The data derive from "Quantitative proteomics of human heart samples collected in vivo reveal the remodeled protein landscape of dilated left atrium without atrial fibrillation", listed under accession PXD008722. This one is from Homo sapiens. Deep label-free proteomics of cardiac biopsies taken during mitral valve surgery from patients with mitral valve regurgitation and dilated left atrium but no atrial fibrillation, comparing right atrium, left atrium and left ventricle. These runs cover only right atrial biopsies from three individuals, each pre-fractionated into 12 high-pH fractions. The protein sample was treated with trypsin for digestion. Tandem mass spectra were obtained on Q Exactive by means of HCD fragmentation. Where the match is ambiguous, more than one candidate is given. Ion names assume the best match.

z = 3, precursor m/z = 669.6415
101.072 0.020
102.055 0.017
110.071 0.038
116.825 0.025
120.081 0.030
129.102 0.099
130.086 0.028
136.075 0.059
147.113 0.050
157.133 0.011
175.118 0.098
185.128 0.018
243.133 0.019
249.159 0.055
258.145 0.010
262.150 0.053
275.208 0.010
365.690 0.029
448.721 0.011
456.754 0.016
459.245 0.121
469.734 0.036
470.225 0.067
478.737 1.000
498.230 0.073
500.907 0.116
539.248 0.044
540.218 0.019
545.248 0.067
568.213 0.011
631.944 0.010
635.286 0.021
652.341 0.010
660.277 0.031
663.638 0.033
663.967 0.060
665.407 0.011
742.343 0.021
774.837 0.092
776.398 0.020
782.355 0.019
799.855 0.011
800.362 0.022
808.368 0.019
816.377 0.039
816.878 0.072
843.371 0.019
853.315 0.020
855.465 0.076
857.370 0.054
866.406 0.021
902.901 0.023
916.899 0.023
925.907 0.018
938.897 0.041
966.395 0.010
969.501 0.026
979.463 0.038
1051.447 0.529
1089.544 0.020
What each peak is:
175.118 y(1) +R
459.245 y(3) +HF
365.690 y(5)^2 +RD
478.737 y(7)^2 +PE
808.368 y(12)^2
539.248 y(12)^3
631.944 y(14)^3 +YD
776.398 b(6)
1051.447 b(8) +C(+57.02)D
774.837 b(12)^2
843.371 b(13)^2 +H
916.899 b(14)^2 +F
469.734 y(7)-H2O^2
470.225 y(7)-NH3^2
742.343 y(11)-NH3^2
799.855 y(12)-NH3^2
857.370 y(13)-NH3^2
938.897 y(14)-NH3^2
249.159 a(2)
663.638 prec-H2O^3
663.967 prec-NH3^3
498.230 internal-DPER
545.248 internal-DLRC(+57.02)
635.286 internal-PERDH
782.355 internal-PERDHF
102.055 immonium E
110.071 immonium H
120.081 immonium F
136.075 immonium Y
Proposed peptide: LYDDLRC(+57.02)DPERDHFR
Reliability: 99%
Mods: carbamidomethylation on C7
Chemical formula: C85H127N27O28S
Monoisotopic mass: 2005.9065 Da
From protein: Protein unc-45 homolog B (UNC45B, Q8IWX7)
Order not shown by the fragments: Y2-D3, D4-R6, C7-D8, P9-E10, R11-D12